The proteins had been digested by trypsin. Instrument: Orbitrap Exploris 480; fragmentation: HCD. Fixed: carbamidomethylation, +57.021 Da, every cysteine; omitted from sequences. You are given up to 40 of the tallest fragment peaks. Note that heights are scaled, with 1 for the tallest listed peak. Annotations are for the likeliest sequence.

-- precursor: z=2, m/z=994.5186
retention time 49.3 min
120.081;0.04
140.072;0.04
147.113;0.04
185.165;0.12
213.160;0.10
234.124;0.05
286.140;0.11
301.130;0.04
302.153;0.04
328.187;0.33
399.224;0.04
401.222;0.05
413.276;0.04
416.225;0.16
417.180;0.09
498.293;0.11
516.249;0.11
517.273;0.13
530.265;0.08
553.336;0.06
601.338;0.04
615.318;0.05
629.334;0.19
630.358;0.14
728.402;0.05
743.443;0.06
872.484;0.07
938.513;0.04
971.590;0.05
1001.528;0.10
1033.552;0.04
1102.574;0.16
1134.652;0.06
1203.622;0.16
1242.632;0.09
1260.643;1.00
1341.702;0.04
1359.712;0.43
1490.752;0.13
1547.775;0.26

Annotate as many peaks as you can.
a2 185.165
b2 213.160
int DLG 286.140
int LGM 302.153
b3 328.187
int LGMV 401.222
y4 416.225
int DLGM 417.180
b5 498.293
y5 517.273
a6 601.338
b6 629.334
y6 630.358
b7 728.402
y7 743.443
y8 872.484
y9 1001.528
y10 1102.574
y11 1203.622
y12-H2O 1242.632
y12 1260.643
y13-H2O 1341.702
y13 1359.712
y14 1490.752
y15 1547.775

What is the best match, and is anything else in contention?
1. LVDLGMVGTTEEILTGPSR (confidence 99%)

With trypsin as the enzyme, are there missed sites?
No missed cleavages.

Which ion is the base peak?
Peak at m/z 1260.643, assigned y12: the last 12 residues (GTTEEILTGPSR), charge 1+.

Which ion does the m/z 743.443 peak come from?
m/z 743.443: y7, the last 7 residues (ILTGPSR), charge 1+.